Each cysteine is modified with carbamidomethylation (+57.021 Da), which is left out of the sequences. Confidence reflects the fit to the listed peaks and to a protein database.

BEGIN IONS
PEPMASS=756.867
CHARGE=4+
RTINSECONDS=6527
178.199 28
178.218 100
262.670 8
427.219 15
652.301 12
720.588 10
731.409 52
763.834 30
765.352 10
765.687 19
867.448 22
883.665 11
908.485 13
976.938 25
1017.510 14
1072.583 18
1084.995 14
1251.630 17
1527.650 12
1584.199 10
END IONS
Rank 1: KADVGFLPPFPTLDPEEKCQSYESNR (about even)
Observed mass: 3023.439 Da
Identified fragments: 763.834 -> y12(2+), 976.938 -> y16(2+), 765.352 -> y19(3+) +PPF, 731.409 -> b7, 1072.583 -> b10 +PPF, 908.485 -> b9-NH3, 427.219 -> internal-PTLD, 765.687 -> y19(3+) 13C

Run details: Sampled organism(s): Macaca mulatta. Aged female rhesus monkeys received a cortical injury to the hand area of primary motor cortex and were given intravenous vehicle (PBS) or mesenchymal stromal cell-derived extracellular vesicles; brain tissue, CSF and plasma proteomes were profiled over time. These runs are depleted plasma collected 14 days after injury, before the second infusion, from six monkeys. Peptides were produced with trypsin as the protease. Acquisition: HCD on Orbitrap Fusion Lumos.